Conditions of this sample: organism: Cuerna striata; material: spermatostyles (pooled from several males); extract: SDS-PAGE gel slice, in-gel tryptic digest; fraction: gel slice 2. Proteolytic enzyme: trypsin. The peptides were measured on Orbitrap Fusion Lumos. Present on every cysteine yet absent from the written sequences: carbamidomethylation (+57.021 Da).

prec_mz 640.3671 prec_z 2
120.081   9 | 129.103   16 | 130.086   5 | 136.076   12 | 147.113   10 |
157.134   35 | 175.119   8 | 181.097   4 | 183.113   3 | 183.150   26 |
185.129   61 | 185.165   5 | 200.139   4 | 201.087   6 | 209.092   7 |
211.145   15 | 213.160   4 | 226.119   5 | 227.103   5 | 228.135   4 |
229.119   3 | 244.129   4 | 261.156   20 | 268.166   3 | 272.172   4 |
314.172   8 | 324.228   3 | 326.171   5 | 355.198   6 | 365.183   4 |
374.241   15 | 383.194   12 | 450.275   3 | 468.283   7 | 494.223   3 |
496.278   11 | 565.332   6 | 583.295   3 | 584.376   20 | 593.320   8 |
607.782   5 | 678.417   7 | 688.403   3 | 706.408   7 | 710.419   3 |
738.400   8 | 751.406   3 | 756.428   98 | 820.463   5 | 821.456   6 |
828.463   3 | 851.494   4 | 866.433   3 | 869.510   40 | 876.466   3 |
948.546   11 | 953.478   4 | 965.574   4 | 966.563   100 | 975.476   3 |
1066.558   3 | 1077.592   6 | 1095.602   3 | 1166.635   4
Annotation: 147.11 [y1 +K]; 261.16 [y2 +N]; 374.24 [y3 +L]; 584.38 [y5 +PL]; 756.43 [y7 +N[Deamidated]G]; 869.51 [y8 +L]; 966.56 [y9 +P]; 1095.60 [y10 +E]; 1166.64 [y11 +A]; 185.13 [b2 +LA]; 314.17 [b3 +E]; 129.10 [y1-H2O]; 130.09 [y1-NH3]; 244.13 [y2-NH3]; 1077.59 [y10-H2O]; 157.13 [a2]; 183.15 [PL-CO internal]; 200.14 [LN-CO internal]; 201.09 [AE internal]; 209.09 [EP-H2O internal]; 211.15 [PL internal]; 227.10 [EP internal]; 228.14 [LN internal]; 229.12 [LN[Deamidated] internal]; 268.17 [GPL internal]; 324.23 [PLL internal]; 326.17 [PLN[Deamidated] internal]; 383.19 [PLN[Deamidated]G internal]
Matches:
- LAEPLN[Deamidated]GPLLNK: 0.98
Chemical formula: C58H98N14O18
Theoretical neutral mass: 1278.7184 Da
Precursor mass error: +1.0 ppm
Backbone bonds with an ion: 9 of 11
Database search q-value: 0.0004
From protein: Nitrilase and fragile histidine triad fusion protein NitFhit (g.22834, A0A1B6F7C5)
Precursor neutral mass: 1278.720 Da